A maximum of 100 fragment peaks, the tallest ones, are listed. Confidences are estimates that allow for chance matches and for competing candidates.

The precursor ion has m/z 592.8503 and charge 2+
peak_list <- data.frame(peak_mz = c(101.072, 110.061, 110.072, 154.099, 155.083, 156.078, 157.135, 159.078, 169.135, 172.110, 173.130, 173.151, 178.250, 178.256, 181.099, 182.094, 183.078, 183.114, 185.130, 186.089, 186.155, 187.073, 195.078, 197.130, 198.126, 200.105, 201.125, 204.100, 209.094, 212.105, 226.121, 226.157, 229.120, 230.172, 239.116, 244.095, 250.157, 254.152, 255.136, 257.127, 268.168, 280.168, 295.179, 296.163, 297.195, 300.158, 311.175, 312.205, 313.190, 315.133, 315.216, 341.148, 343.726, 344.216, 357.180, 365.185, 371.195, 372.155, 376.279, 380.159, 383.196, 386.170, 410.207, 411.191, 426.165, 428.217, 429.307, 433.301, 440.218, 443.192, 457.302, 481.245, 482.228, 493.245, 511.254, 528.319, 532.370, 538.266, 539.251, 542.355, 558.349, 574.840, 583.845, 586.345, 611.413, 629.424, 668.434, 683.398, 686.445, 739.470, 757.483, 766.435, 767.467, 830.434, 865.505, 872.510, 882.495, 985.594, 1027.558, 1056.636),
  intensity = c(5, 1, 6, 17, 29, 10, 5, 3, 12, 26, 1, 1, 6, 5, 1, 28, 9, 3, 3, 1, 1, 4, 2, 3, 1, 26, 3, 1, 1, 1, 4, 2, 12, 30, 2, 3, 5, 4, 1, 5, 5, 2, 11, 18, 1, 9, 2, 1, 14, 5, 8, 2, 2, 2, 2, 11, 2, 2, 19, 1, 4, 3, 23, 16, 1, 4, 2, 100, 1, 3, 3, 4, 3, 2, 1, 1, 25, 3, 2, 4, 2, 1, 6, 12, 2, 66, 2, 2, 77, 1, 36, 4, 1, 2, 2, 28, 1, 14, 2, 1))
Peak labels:
433.301  y(2)
686.445  y(5)
629.424  y(4)
757.483  y(6)
230.172  tag ion
155.083  internal-GP
182.094  b(2)-H2O
872.510  y(7)
200.105  b(2)
172.110  a(2)
532.370  y(3)
410.207  b(4)-H2O
376.279  y(1)
296.163  b(3)-NH3
411.191  b(4)-NH3
313.190  b(3)
985.594  y(8)
229.120  internal-LD
169.135  internal-PV-CO
295.179  b(3)-H2O
300.158  internal-ALD
183.078  b(2)-NH3
583.845  precursor-H2O^2+
101.072  a(1)
157.135  internal-AL-CO
187.073  internal-DA
428.217  b(4)
226.121  internal-AGP
254.152  internal-GPV
481.245  b(5)-H2O
538.266  b(6)-H2O
201.125  internal-LD-CO
244.095  internal-DAG
482.228  b(5)-NH3
197.130  internal-PV
185.130  internal-AL
159.078  internal-DA-CO
539.251  b(6)-NH3
611.413  y(4)-H2O
357.180  internal-LDAG
341.148  internal-DAGP
311.175  internal-GPVG
343.726  y(5)^2+
371.195  internal-ALDA
1056.636  y(9)
First choice: QALDAGPVGK(+229.16)
Confidence in the match: confident, 99%
Mods: a TMT 6/10/11-plex tag on K10
Elemental formula: C49[13C]4H90N13[15N]O16
Calculated mass: 1183.6764 Da
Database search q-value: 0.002
Taxon: Desulfitobacterium hafniense

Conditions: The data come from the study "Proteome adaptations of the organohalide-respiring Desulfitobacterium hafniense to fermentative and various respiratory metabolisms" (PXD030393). The origin of the sample is Desulfitobacterium hafniense DCB-2. The sample: strain: DCB-2; material: cells; extract: OFF-Gel peptide fraction; fraction: 05. The proteins underwent trypsin digestion. Acquisition details: instrument Orbitrap Fusion Lumos, fragmentation HCD.